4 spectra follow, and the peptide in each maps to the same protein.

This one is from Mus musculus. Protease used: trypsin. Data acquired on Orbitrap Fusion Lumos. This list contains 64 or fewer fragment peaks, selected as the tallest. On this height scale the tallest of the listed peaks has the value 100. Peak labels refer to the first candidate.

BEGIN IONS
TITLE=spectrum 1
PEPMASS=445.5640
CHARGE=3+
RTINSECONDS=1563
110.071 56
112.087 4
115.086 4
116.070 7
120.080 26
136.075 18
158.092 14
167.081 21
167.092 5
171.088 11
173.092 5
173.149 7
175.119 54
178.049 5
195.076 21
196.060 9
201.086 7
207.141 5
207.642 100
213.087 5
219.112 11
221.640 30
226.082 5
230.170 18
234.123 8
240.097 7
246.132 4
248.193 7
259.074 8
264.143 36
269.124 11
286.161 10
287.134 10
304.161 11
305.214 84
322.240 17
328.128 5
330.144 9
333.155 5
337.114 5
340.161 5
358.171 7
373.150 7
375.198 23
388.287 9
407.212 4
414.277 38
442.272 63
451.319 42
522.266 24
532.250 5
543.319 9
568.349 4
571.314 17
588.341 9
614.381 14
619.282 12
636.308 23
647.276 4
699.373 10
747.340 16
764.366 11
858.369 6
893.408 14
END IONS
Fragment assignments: 110.071 (H immonium), 112.087 (R-NH3 immonium), 120.080 (F immonium), 158.092 (y1-NH3), 173.092 (int(AE-CO)), 175.119 (y1), 201.086 (int(AE)), 219.112 (int(FA)), 221.640 (b1²⁺), 286.161 (b2²⁺), 287.134 (y2-NH3), 304.161 (y2), 305.214 (tag ion), 333.155 (int(NFA)), 358.171 (y3-NH3), 375.198 (y3), 407.212 (b4²⁺), 414.277 (a1), 442.272 (b1), 522.266 (y4), 543.319 (a2), 571.314 (b2), 619.282 (y5-NH3), 636.308 (y5), 699.373 (b3), 747.340 (y6-NH3), 764.366 (y6), 893.408 (y7)
Possible peptides:
1) (+304.21)-HEQNFAER, probability 0.99

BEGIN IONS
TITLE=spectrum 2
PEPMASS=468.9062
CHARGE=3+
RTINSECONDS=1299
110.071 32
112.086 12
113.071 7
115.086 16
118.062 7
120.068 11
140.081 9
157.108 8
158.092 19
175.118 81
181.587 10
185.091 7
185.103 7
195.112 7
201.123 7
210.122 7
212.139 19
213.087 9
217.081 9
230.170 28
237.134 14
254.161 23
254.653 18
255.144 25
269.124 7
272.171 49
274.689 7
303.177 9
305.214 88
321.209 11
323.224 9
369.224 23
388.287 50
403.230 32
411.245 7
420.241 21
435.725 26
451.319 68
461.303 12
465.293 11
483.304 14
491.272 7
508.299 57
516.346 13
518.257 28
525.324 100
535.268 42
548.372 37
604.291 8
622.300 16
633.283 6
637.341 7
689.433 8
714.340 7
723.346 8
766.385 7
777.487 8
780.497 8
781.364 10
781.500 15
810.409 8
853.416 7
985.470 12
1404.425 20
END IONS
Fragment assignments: 112.086 (R-NH3 immonium), 157.108 (y1-H2O), 158.092 (y1-NH3), 175.118 (y1), 254.161 (y2-H2O), 254.653 (y4-NH3²⁺), 255.144 (y2-NH3), 272.171 (y2), 305.214 (tag ion), 411.245 (y3-NH3), 420.241 (b1), 435.725 (y7²⁺), 508.299 (y4-NH3), 525.324 (y4), 535.268 (b2), 604.291 (b3-H2O), 622.300 (b3), 637.341 (y5-NH3), 766.385 (y6-NH3), 853.416 (y7-NH3), 985.470 (y8)
Possible peptides:
1) (+304.21)-DDSEEPRPR, probability 0.99

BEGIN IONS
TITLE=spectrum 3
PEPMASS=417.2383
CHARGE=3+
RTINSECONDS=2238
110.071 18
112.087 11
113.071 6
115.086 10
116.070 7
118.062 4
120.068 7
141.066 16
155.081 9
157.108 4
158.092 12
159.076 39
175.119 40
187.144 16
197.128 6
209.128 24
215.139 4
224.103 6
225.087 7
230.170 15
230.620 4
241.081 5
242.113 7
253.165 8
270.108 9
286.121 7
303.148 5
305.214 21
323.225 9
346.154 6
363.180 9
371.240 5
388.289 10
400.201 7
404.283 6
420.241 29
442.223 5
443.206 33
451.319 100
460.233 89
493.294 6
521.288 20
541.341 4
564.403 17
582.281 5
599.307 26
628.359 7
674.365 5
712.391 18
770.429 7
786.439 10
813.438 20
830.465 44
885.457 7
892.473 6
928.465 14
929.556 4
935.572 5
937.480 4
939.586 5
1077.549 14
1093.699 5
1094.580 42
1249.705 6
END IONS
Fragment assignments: 112.087 (R-NH3 immonium), 157.108 (y1-H2O), 158.092 (y1-NH3), 175.119 (y1), 230.620 (y4²⁺), 286.121 (int(PGM)), 305.214 (tag ion), 346.154 (y3-NH3), 363.180 (y3), 371.240 (int(TLR)), 420.241 (b1), 442.223 (y4-H2O), 443.206 (y4-NH3), 460.233 (y4), 493.294 (a2), 521.288 (b2), 599.307 (y5-NH3), 712.391 (y6-NH3), 813.438 (y7-NH3), 830.465 (y7), 1249.705 (precursor)
Possible peptides:
1) (+304.21)-DTLRPGMR, probability 0.99

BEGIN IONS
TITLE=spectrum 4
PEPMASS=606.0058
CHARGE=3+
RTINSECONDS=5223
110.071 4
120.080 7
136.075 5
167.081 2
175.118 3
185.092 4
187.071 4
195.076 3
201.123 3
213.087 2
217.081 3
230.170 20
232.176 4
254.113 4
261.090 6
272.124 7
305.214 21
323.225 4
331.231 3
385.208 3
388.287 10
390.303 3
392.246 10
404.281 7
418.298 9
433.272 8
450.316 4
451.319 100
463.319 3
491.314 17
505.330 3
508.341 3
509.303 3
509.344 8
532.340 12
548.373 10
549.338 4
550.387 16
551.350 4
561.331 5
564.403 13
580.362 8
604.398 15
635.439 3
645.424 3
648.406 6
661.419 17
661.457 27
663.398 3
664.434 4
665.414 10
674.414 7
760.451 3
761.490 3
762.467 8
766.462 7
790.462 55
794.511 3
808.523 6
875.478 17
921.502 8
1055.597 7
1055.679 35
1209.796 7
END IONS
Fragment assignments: 187.071 (int(GE)), 217.081 (int(TD)), 261.090 (int(EM)), 305.214 (tag ion), 392.246 (b1), 451.319 (y1), 463.319 (a2), 491.314 (b2), 550.387 (y2), 604.398 (b3), 661.419 (b4), 665.414 (y3), 762.467 (a5), 766.462 (y4), 790.462 (b5), 921.502 (b6)
Possible peptides:
1) (+304.21)-SVLGEMETDVK(+304.21), probability 0.99

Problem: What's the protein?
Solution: Cullin-7 (Cul7, Q8VE73).